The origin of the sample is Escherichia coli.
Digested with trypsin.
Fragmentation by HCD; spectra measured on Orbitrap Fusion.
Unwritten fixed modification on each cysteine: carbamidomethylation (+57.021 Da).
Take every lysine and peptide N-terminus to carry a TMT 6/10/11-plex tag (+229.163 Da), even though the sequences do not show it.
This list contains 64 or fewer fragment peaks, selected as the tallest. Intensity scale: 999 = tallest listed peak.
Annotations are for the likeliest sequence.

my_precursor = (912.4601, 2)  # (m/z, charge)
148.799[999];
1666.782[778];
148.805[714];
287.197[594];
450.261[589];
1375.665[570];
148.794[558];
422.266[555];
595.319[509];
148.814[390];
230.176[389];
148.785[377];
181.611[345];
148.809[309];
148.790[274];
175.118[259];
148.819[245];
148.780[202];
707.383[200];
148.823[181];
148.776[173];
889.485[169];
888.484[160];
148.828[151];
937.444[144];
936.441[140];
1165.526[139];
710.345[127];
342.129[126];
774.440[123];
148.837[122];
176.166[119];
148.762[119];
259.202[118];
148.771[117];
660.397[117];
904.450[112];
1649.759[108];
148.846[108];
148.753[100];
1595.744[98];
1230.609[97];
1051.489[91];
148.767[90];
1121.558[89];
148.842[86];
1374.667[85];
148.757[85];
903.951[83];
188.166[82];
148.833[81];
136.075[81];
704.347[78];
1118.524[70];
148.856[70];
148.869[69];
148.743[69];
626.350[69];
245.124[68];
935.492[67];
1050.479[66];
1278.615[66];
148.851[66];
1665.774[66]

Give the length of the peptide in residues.
It has 14 residues.

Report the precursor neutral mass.
In daltons, 1822.906, from (m/z − 1.00728) × 2.

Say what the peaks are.
175.118 -> y1; 595.319 -> y5; 710.345 -> y6; 936.441 -> y8; 1050.479 -> y9; 1374.667 -> y12; 450.261 -> b2; 660.397 -> b4; 774.440 -> b5; 888.484 -> b6; 245.124 -> y2-NH3; 422.266 -> a2; 903.951 -> p-NH3++; 342.129 -> internal-PED; 136.075 -> immonium Y; 889.485 -> b6 M+1; 904.450 -> p-NH3++ M+1; 937.444 -> y8 M+1

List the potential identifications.
GYPINNPEDVAYSR
Assignment confidence: 99%